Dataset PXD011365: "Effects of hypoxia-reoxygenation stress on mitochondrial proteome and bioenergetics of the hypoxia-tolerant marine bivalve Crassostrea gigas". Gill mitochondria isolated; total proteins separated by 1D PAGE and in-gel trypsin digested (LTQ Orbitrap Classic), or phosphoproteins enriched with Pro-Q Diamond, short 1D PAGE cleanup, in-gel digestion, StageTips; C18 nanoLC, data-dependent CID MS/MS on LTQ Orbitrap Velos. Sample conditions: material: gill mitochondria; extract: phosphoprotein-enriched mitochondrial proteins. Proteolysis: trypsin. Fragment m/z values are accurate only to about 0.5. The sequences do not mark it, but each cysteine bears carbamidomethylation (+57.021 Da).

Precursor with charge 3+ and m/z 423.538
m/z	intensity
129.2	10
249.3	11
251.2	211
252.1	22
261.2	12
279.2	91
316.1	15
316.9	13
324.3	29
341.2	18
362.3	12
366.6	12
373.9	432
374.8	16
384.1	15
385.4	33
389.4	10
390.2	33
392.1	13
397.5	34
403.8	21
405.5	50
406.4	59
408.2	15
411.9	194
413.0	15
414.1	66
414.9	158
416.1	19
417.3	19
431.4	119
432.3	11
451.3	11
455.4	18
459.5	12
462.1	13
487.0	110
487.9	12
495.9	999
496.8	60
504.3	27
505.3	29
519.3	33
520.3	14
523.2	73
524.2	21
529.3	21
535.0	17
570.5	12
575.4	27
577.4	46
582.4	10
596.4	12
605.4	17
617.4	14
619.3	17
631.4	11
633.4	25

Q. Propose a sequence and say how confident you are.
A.
  DYEDVKGDTVK: 99%

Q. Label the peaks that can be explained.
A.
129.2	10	?
249.3	11	?
251.2	211	a(2) or y(5)-H2O²⁺
252.1	22	?
261.2	12	?
279.2	91	b(2)
316.1	15	?
316.9	13	?
324.3	29	y(6)²⁺
341.2	18	?
362.3	12	?
366.6	12	?
373.9	432	y(7)²⁺
374.8	16	?
384.1	15	?
385.4	33	?
389.4	10	?
390.2	33	b(3)-H2O
392.1	13	?
397.5	34	?
403.8	21	?
405.5	50	?
406.4	59	?
408.2	15	?
411.9	194	?
413.0	15	?
414.1	66	?
414.9	158	?
416.1	19	?
417.3	19	?
431.4	119	y(8)²⁺
432.3	11	?
451.3	11	?
455.4	18	?
459.5	12	?
462.1	13	?
487.0	110	y(9)-H2O²⁺
487.9	12	?
495.9	999	y(9)²⁺
496.8	60	?
504.3	27	?
505.3	29	b(4)-H2O
519.3	33	y(5)
520.3	14	y(5) 13C
523.2	73	b(4)
524.2	21	b(4) 13C
529.3	21	?
535.0	17	?
570.5	12	?
575.4	27	?
577.4	46	y(10)²⁺
582.4	10	?
596.4	12	?
605.4	17	?
617.4	14	?
619.3	17	?
631.4	11	?
633.4	25	?

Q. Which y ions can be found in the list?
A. y5, y6, y7, y8, y9 and y10.

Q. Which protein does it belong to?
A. Tyrosine-protein kinase (A0A8W8L0R2), residues 174 to 184 (shared; other genes: 2).

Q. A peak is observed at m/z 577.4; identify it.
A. Assignment for m/z 577.4: y(10)²⁺, i.e. the last 10 residues (YEDVKGDTVK), charge 2+.

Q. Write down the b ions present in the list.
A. b2 and b4.